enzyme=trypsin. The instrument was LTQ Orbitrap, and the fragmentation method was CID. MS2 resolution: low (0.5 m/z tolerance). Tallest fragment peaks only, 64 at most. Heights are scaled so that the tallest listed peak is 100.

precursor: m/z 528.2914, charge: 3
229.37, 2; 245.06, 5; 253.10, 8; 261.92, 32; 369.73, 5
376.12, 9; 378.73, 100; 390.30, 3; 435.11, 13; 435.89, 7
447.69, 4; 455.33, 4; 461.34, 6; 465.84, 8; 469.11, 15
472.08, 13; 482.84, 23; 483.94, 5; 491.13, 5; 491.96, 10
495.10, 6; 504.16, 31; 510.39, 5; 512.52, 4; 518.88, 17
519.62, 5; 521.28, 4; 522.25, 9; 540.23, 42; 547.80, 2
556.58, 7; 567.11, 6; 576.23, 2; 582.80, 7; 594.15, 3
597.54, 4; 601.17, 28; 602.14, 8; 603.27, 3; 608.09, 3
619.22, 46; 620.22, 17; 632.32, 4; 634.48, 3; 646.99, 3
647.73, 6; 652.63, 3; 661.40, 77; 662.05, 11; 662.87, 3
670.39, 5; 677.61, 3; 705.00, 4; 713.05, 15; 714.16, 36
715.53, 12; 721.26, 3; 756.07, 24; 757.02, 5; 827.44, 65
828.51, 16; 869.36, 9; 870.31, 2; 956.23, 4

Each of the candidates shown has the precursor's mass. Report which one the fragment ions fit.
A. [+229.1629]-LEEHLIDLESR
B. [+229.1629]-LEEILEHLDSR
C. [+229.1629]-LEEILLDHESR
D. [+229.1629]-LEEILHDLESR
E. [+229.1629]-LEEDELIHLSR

Candidate D. Matching the b and y ions to the spectrum gives 13 for A, 15 for B, 13 for C, 18 for D and 9 for E.

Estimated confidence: 0.99
Annotation: y2 (261.92), y6 2+ (378.73), y7 2+ (435.11), b2 (472.08), b6 2+ or y8-H2O 2+ (482.84), y8 2+ (491.96), y4 (504.16), precursor-H2O 3+ (522.25), b7 2+ (540.23), b3 (601.17), b3 M+1 (602.14), y5 (619.22), y5 M+1 (620.22), b9 2+ (661.40), b4 (714.16), y6 (756.07), y6 M+1 (757.02), b5 (827.44), b5 M+1 (828.51), y7 (869.36), y7 M+1 (870.31)